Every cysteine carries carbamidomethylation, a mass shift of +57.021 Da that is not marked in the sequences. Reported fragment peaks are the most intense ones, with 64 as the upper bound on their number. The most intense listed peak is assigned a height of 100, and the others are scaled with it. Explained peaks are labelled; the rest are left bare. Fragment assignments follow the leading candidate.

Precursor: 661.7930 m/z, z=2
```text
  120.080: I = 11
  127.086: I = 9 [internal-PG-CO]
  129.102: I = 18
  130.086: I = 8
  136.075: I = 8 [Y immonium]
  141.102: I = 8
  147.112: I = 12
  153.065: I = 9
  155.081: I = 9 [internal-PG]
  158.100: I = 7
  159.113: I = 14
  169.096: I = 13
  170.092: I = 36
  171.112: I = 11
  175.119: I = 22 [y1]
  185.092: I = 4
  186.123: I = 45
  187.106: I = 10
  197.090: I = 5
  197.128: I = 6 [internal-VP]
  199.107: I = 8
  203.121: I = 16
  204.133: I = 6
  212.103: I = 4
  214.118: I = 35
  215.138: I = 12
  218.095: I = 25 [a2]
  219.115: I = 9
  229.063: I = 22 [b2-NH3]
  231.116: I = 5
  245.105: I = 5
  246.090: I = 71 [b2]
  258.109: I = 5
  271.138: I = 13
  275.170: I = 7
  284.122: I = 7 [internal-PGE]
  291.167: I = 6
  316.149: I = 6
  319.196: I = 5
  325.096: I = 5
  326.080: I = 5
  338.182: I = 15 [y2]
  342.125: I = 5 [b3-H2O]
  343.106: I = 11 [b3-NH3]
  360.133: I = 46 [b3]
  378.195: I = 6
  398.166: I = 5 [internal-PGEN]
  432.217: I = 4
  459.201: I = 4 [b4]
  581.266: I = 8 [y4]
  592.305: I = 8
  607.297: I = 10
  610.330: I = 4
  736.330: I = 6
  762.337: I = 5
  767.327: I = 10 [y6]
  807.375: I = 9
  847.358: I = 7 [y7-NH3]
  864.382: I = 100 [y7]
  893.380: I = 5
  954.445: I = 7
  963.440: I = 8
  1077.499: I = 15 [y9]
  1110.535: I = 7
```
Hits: {"NMNVPGENEYR": 0.99}
Theoretical neutral mass: 1321.5721 Da | Bond coverage: 7 of 10 | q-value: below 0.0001 | Order taken from the database: N1-M2, G6-E7, N8-E9
Probably co-isolated: NVGVFAETQSSGK, 2+, precursor 662.33. Ions: 147.112: y1, 204.133: y2, 214.118: b2, 271.138: b3, 291.167: y3, 378.195: y4, 954.445: y9, 1110.535: y11

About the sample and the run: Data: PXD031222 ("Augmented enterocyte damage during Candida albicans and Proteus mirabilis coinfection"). The study's record names Candida albicans and Proteus mirabilis HI4320. Cleavage enzyme: trypsin. Measurements were performed with Q Exactive HF as the instrument.